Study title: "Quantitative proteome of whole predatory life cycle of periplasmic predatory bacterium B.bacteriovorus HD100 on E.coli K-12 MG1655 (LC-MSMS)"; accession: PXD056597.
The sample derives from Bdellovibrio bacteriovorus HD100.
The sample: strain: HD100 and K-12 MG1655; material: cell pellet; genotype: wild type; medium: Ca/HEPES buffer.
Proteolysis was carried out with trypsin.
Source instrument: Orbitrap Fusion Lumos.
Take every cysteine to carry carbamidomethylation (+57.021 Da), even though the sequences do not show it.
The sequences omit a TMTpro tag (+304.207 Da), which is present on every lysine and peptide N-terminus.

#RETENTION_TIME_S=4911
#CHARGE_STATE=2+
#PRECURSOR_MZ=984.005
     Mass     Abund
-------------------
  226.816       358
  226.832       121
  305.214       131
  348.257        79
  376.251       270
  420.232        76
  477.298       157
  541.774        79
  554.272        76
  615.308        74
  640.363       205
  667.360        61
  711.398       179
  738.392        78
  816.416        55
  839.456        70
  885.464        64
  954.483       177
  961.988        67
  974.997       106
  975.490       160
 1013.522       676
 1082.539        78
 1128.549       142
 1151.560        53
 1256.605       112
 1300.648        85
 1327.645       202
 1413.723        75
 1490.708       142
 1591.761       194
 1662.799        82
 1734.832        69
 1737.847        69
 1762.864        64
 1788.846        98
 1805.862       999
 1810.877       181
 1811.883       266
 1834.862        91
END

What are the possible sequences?
ATYAQDQFAITFMR
Assignment confidence: confident, 99%

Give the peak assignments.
{"554.27": "y4", "667.36": "y5", "738.39": "y6", "885.46": "y7", "1013.52": "y8", "1128.55": "y9", "1256.61": "y10", "1327.65": "y11", "1490.71": "y12", "1591.76": "y13", "376.25": "b1", "477.30": "b2", "640.36": "b3", "711.40": "b4", "839.46": "b5", "954.48": "b6", "1082.54": "b7", "1300.65": "b9", "1413.72": "b10", "348.26": "a1", "975.00": "prec-H2O^2+", "975.49": "prec-NH3^2+", "305.21": "tag ion"}

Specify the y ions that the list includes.
y4, y5, y6, y7, y8, y9, y10, y11, y12 and y13.